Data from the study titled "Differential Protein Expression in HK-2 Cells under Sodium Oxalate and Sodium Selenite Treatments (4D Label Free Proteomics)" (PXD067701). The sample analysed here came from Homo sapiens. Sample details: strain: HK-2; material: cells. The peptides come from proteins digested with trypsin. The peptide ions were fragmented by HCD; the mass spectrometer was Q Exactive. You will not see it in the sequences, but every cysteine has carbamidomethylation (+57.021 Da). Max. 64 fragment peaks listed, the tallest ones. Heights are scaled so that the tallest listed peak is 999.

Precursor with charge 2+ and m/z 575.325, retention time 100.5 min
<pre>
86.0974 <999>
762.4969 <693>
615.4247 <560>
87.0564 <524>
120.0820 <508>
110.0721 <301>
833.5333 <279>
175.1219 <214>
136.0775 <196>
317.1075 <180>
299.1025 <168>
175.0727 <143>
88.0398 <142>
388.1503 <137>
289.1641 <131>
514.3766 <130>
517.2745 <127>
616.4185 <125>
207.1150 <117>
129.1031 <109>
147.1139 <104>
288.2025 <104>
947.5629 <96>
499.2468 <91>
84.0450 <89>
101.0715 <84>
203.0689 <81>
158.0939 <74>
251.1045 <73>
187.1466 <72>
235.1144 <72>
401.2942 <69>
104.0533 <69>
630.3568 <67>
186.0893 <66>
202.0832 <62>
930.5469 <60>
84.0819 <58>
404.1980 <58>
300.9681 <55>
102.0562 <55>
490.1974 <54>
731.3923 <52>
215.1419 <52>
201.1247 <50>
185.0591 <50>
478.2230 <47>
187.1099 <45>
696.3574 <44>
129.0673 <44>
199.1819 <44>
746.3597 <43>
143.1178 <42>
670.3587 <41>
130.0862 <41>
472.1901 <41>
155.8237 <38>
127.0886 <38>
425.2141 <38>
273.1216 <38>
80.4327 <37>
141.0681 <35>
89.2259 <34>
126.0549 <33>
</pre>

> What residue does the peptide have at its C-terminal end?
It is arginine (R).

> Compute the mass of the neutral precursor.
In daltons, 1148.635, from (m/z − 1.00728) × 2.

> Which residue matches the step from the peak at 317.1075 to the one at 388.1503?
Delta = 71.0428; match: alanine (A) (residue mass 71.0371).

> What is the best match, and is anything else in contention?
* DSNAFTLLLR - very strong

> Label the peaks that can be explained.
175.1219 [y1 +R], 288.2025 [y2 +L], 401.2942 [y3 +L], 514.3766 [y4 +L], 615.4247 [y5 +T], 762.4969 [y6 +F], 833.5333 [y7 +A], 947.5629 [y8 +N], 203.0689 [b2 +DS], 317.1075 [b3 +N], 388.1503 [b4 +A], 158.0939 [y1-NH3], 930.5469 [y8-NH3], 185.0591 [b2-H2O], 299.1025 [b3-H2O], 88.0398 [a1], 175.0727 [a2], 186.0893 [internal NA], 187.1466 [internal TL-CO], 202.0832 [internal SN], 215.1419 [internal TL], 273.1216 [internal SNA], 86.0974 [immonium L/I], 87.0564 [immonium N], 120.0820 [immonium F]

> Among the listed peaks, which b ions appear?
b2, b3 and b4.